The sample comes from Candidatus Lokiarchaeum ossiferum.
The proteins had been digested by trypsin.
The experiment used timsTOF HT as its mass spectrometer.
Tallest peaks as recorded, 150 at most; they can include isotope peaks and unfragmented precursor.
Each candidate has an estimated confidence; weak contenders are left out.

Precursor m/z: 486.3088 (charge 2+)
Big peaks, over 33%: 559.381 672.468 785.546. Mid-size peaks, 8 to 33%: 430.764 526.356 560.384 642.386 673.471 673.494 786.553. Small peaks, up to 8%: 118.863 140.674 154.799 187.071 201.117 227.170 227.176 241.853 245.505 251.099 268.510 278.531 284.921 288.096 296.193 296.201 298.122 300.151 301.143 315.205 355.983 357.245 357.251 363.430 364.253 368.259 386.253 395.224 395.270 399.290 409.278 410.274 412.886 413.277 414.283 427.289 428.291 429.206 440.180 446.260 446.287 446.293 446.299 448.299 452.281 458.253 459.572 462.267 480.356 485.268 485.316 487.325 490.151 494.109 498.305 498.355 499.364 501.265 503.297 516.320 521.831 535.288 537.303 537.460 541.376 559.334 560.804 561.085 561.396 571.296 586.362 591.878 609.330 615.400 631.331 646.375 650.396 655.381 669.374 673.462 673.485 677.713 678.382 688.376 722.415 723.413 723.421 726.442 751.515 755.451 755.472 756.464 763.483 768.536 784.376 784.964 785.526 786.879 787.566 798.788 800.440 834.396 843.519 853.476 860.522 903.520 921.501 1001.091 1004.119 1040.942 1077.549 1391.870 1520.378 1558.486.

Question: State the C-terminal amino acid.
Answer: K, lysine.

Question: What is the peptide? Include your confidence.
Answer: GELILSLVK (confidence 0.95)

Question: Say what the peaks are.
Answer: 187.071 is b2, 227.176 is LI internal, 300.151 is b3, 395.224 is b4-H2O, 413.277 is LSLV internal, 427.289 is LILS internal, 446.299 is y4, 541.376 is y5-H2O, 559.381 is y5, 560.384 is y5 iso1, 672.468 is y6, 673.471 is y6 iso1, 726.442 is b7, 768.536 is y7-NH3, 785.546 is y7, 786.553 is y7 iso1